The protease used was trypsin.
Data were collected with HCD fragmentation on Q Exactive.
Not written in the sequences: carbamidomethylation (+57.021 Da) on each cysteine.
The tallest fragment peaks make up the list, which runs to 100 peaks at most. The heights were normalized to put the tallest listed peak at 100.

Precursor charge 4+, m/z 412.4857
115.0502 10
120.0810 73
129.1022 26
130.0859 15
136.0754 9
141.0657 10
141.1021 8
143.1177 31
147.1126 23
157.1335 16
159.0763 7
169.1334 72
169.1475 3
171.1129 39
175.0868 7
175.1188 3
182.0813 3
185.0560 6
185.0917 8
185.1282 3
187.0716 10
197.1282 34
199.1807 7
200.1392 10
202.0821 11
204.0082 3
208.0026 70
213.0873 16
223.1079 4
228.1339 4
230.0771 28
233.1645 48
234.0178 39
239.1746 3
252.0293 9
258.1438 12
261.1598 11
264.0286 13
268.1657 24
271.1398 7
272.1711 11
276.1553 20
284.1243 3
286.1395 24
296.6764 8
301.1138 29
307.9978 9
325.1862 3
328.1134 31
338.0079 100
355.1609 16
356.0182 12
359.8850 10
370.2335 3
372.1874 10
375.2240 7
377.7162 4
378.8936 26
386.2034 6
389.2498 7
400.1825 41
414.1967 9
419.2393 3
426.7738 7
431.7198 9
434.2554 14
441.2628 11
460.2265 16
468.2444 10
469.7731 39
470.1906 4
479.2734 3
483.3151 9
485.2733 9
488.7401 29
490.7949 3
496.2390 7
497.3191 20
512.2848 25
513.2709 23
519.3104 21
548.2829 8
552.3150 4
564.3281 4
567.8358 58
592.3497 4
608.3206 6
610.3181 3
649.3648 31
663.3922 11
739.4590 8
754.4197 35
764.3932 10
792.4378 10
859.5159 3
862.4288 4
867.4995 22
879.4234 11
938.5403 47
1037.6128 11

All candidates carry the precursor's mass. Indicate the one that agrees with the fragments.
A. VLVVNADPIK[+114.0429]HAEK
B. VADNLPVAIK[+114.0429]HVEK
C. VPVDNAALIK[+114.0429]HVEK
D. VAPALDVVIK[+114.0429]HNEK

Candidate B.

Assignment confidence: confident, 99%
Fragment assignments:
567.8358: y9^2+
938.5403: y7
400.1825: b4
171.1129: b2
469.7731: y7^2+
754.4197: y5
143.1177: a2
301.1138: int ADN
129.1022: y1-18
378.8936: y9^3+
512.2848: y4
286.1395: b3
268.1657: int PVA
513.2709: b5
147.1126: y1
867.4995: y6
519.3104: y8^2+
276.1553: y2
130.0859: y1-17
434.2554: y6^2+
258.1438: a3
1037.6128: y8
372.1874: a4
485.2733: a5
414.1967: int ADNL
496.2390: b5-17
375.2240: y3
564.3281: int AIK[+114.0429]H
377.7162: y5^2+
325.1862: int NLP
610.3181: b6
479.2734: int K[+114.0429]HV